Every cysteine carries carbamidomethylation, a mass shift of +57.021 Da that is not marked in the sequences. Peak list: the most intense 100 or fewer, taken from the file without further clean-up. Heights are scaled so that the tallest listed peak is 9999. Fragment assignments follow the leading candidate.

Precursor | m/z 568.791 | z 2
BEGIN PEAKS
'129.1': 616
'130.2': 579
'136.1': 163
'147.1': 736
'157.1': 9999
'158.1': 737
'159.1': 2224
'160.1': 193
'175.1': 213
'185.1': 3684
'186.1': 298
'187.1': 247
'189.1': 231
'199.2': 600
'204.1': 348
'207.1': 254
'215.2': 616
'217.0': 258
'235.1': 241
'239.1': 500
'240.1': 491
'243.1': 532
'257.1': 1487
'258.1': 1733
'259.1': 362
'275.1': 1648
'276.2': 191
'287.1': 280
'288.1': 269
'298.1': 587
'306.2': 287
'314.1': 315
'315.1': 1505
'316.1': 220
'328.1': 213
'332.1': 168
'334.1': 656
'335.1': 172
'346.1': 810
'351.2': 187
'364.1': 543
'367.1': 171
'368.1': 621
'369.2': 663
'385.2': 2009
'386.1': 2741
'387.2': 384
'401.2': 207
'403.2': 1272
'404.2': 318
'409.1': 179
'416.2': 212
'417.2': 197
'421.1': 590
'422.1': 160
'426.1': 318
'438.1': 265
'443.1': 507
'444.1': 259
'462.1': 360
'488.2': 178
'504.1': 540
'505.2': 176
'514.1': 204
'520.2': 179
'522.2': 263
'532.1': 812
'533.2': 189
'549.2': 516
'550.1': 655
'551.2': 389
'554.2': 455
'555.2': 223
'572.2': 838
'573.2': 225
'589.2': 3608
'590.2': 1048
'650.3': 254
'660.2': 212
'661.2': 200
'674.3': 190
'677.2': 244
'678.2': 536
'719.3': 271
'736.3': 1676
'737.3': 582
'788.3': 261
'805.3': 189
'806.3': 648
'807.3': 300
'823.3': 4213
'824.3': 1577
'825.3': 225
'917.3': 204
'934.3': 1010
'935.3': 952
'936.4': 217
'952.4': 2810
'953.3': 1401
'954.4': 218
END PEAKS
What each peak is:
y1 +K 147.1
y2 +Q 275.1
y3 +Q 403.2
y4 +W 589.2
y5 +F 736.3
y6 +S 823.3
y7 +E 952.4
b2 +AL 185.1
b3 +E 314.1
b4 +S 401.2
y2-H2O 257.1
y2-NH3 258.1
y3-H2O 385.2
y3-NH3 386.1
y4-NH3 572.2
y5-NH3 719.3
y6-NH3 806.3
y7-H2O 934.3
a2 157.1
W immonium 159.1
y3-NH3 iso1 387.2
y3 iso1 404.2
y4-NH3 iso1 573.2
y4 iso1 590.2
y5 iso1 737.3
y6-NH3 iso1 807.3
y6 iso1 824.3
y7 iso1 953.3
Suggested sequence: ALESFWQQK
Estimated confidence: very strong
Share of listed intensity explained: 65%; Bond coverage: 7 of 8

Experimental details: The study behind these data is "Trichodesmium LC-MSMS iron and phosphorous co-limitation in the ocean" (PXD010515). The sample material stems from Trichodesmium erythraeum IMS101. Conditions of this sample: strain: IMS101. Proteins were proteolysed with trypsin. The data come from Orbitrap Fusion. The fragment scans are low resolution (about ±0.5 m/z).